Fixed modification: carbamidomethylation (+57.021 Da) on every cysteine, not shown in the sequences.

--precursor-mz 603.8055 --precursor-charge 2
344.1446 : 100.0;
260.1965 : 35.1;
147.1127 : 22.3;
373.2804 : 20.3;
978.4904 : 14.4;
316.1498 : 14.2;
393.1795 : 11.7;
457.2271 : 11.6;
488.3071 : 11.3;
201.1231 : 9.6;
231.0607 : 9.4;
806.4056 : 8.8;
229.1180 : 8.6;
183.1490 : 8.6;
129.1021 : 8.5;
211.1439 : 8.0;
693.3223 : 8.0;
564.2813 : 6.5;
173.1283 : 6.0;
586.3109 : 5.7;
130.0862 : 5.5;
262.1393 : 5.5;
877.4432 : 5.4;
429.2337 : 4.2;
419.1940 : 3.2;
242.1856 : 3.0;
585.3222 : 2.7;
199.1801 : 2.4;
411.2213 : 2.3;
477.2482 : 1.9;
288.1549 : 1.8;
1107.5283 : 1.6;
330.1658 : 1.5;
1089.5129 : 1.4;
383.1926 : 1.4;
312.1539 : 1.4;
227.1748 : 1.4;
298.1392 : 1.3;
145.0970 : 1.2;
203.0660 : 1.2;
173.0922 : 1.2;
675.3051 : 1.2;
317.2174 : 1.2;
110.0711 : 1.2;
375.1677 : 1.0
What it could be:
1) VETALESCGLK (very strong)
Modifications: only the fixed ones
Formula: C50H87N13O19S
Monoisotopic mass: 1205.5962 Da
Bond coverage: 10 of 10
Neutral mass: 1205.596 Da
Fragment assignments:
  129.1021 y1-H2O
  130.0862 y1-NH3
  147.1127 y1
  201.1231 a2
  229.1180 b2
  242.1856 y2-H2O
  260.1965 y2
  312.1539 b3-H2O
  317.2174 y3
  330.1658 b3
  383.1926 b4-H2O
  477.2482 y4
  564.2813 y5
  675.3051 y6-H2O
  693.3223 y6
  806.4056 y7
  877.4432 y8
  978.4904 y9
  1089.5129 y10-H2O
  1107.5283 y10

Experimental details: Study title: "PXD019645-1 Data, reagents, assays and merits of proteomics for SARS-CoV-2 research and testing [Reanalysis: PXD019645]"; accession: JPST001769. The digest was prepared with trypsin. Measured on Orbitrap Fusion Lumos.